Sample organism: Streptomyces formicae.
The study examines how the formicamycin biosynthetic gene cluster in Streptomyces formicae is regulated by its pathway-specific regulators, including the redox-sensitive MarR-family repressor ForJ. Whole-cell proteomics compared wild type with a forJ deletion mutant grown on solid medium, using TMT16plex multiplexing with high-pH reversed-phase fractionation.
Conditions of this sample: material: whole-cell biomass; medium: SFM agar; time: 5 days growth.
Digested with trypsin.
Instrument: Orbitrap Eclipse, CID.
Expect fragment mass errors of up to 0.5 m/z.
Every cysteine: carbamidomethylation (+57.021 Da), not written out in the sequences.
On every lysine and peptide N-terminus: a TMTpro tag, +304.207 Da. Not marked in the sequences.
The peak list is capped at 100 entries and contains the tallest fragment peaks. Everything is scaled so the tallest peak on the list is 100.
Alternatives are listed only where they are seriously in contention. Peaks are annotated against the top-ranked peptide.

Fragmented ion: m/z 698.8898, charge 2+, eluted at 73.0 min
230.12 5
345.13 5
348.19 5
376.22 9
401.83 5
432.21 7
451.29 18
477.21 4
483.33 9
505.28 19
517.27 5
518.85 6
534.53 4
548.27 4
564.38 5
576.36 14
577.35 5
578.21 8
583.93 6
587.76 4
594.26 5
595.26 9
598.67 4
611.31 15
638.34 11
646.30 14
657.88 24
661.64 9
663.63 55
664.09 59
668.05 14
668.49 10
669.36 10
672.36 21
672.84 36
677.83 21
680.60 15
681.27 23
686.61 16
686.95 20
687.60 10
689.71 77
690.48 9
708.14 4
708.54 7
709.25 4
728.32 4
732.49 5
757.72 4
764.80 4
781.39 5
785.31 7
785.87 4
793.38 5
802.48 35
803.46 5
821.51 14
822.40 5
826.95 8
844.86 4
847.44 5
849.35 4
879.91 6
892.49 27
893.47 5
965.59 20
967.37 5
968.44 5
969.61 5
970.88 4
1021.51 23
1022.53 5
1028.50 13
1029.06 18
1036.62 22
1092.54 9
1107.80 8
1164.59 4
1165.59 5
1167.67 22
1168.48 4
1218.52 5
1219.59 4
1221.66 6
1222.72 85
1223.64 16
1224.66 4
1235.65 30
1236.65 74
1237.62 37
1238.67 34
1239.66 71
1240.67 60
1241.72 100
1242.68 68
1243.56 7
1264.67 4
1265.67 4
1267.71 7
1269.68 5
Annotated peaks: y4 (432.21); y5 (595.26); y7 (821.51); y8 (892.49); y9 (1021.51); b1 (376.22); b2 (505.28); b3 (576.36); b5 (802.48); b6 (965.59); b7 (1036.62); b8 (1107.80); b9 (1222.72); y5-NH3 (578.21); b4-NH3 (672.36); a1 (348.19); a3 (548.27); prec-H2O++ (689.71); y7 13C (822.40); y8 13C (893.47); y9 13C (1022.53); b9 13C (1223.64)
Best hit: AEALLYAADR
Assignment confidence: very high, 99%
Modifications: only the fixed ones | Formula: C56[13C]7H102N14[15N]2O19 | Calculated mass: 1395.7683 Da | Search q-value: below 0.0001 | Order not fixed by the main ion series: none